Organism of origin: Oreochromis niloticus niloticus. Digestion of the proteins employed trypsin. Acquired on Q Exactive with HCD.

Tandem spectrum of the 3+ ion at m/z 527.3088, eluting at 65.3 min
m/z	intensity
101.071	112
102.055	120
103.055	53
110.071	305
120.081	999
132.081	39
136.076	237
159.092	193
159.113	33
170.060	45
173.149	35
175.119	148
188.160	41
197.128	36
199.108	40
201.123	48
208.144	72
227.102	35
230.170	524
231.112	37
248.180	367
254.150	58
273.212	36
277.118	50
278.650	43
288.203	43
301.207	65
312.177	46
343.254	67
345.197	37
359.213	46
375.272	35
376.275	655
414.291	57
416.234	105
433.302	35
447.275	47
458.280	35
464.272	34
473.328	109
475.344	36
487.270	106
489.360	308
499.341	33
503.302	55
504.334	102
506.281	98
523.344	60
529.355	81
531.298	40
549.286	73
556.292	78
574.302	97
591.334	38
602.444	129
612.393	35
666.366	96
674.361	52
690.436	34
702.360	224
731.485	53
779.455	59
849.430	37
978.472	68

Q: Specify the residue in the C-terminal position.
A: Lysine, K.

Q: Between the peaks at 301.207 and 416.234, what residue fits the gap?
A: The two peaks differ by 115.027; this matches aspartate (D), residue mass 115.027.

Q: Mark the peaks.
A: y1 +K(tmt) 376.275; y2 +L 489.360; y3 +L 602.444; y4 +E 731.485; b1 +(tmt)-A 301.207; b2 +D 416.234; b3 +A 487.270; b4 +S 574.302; b5 +Q 702.360; b6 +F 849.430; b7 +E 978.472; b4-H2O 556.292; a1 273.212; a5 674.361; int(FE) 277.118; imm(Q) 101.071; imm(E) 102.055; imm(F) 120.081; whole tag 230.170

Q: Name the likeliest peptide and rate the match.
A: (tmt)-ADASQFELLK(tmt) - near certain